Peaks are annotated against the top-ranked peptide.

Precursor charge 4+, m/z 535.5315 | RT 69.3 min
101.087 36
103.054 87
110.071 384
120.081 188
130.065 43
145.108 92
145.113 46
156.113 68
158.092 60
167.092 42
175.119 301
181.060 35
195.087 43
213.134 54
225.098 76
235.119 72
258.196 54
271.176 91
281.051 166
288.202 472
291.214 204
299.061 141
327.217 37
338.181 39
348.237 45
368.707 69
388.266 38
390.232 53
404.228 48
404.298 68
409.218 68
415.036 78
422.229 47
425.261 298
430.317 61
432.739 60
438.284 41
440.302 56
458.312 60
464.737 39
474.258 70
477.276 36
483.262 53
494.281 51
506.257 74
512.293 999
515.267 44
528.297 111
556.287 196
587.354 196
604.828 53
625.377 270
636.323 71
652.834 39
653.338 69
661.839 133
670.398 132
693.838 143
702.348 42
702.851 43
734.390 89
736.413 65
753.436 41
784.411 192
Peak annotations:
| m/z | ion |
|---|---|
| 110.07 | imm(H) |
| 145.11 | cleaved tag |
| 158.09 | y1-NH3 |
| 167.09 | HG-CO internal |
| 175.12 | y1 |
| 195.09 | HG internal |
| 213.13 | y3^2 |
| 225.10 | SH internal |
| 258.20 | b1 |
| 271.18 | y2-NH3 |
| 288.20 | y2 |
| 327.22 | b2-H2O |
| 338.18 | LSH internal |
| 368.71 | y6-NH3^2 |
| 409.22 | HGTL internal |
| 425.26 | y3 |
| 430.32 | a3 |
| 440.30 | b3-H2O |
| 458.31 | b3 |
| 464.74 | b7^2 |
| 494.28 | y4-H2O |
| 506.26 | b8-H2O^2 |
| 512.29 | y4 |
| 587.35 | b4 |
| 625.38 | y5 |
| 636.32 | b10^2 |
| 693.84 | b11^2 |
| 734.39 | b5 |
| 736.41 | y6-NH3 |
| 753.44 | y6 |
Matches:
1) (itraq4)-ISIEM(ox)HGTLEDQLSHLR | 99%
Modified residues: an iTRAQ 4-plex tag on the N-terminus and oxidation on M5 | Formula: C88[13C]3H151N26[15N]O30S | Share of listed intensity explained: 61% | Backbone bonds with an ion: 12 of 16 | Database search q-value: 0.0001 | Source protein: Alpha-actinin-1 (ACTN1, P12814) | Location: 656-672 | Residues whose order the peaks leave open: S2-I3, H6-G7, T8-E10

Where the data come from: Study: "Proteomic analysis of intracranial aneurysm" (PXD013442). The sample derives from Homo sapiens. Conditions of this sample: material: brain vessel tissue; groups in itraq mix: control and three intracranial aneurysm subgroups (pooled). Enzymatic digestion was performed using trypsin. MS instrument: LTQ Orbitrap | fragmentation: HCD.